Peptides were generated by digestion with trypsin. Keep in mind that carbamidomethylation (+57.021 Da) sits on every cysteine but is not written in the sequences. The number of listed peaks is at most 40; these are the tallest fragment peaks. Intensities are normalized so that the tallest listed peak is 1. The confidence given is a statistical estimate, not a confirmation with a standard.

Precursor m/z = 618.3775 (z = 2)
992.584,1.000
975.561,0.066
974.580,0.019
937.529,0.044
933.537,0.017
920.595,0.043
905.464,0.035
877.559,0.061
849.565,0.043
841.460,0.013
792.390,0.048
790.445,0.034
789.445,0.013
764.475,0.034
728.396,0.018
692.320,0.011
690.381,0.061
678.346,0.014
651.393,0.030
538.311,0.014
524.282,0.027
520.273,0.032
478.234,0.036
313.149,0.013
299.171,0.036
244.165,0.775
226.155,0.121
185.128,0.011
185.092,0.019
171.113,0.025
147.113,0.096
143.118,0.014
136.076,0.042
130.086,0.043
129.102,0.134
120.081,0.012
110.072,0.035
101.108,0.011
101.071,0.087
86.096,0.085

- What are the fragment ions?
  147.113: y1 +K
244.165: y2 +P
538.311: b5
651.393: b6 +I
764.475: b7 +L
877.559: b8 +L
992.584: b9 +D
129.102: y1-H2O
130.086: y1-NH3
226.155: y2-H2O
974.580: b9-H2O
975.561: b9-NH3
849.565: a8
299.171: internal-GQI
86.096: Imm-L/I
101.071: Imm-Q
101.108: Imm-K

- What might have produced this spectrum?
  RPVGQILLDPK
Estimated probability: 99%
Other possibilities: n/a

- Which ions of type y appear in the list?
  y1 and y2.

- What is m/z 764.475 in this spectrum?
  The m/z 764.475 peak is b7, meaning the first 7 residues (RPVGQIL), charge 1+.